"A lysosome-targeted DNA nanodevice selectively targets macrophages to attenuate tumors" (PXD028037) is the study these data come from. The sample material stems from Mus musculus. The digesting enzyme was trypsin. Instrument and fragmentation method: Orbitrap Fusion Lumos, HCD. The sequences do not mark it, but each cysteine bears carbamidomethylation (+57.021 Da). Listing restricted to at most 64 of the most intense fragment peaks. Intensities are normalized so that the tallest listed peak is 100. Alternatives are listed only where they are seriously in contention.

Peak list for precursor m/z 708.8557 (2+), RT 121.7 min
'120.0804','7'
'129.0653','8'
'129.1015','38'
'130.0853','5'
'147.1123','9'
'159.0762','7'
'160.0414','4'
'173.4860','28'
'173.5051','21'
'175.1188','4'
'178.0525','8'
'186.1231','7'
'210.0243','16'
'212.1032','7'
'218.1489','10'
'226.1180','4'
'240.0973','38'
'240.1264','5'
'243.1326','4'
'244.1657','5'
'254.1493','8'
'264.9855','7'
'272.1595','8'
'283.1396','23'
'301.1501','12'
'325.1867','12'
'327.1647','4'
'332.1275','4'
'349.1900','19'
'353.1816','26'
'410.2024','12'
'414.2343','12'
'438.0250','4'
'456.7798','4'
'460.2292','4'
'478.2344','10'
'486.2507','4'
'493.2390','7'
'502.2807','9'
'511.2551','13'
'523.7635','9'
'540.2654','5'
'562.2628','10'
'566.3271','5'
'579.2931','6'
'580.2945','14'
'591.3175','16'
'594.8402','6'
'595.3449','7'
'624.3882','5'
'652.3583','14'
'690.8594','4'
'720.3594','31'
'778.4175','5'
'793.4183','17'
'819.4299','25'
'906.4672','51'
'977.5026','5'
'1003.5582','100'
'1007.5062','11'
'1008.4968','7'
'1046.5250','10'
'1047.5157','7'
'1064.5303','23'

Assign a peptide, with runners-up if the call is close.
[-17.0265]-QQLGTSVELEMAK 0.99

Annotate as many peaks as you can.
y1-H2O at 129.1015, y1-NH3 at 130.0853, y1 at 147.1123, int GT at 159.0762, a2 at 212.1032, y2 at 218.1489, b2 at 240.0973, int EL at 243.1326, int LGT-H2O at 254.1493, int LGT at 272.1595, a3 at 325.1867, int EMA at 332.1275, y3 at 349.1900, b3 at 353.1816, b4 at 410.2024, y4 at 478.2344, b5-H2O at 493.2390, b5 at 511.2551, y10-H2O^2 at 523.7635, y5 at 591.3175, y6 at 720.3594, y7 at 819.4299, y8 at 906.4672, y9 at 1007.5062, y10-H2O at 1046.5250, y10 at 1064.5303

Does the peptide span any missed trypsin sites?
No.

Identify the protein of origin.
Tropomodulin-3 (Tmod3, Q9JHJ0), residues 295 to 307.

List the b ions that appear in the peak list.
b2, b3, b4 and b5.

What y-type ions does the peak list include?
y1, y2, y3, y4, y5, y6, y7, y8, y9 and y10.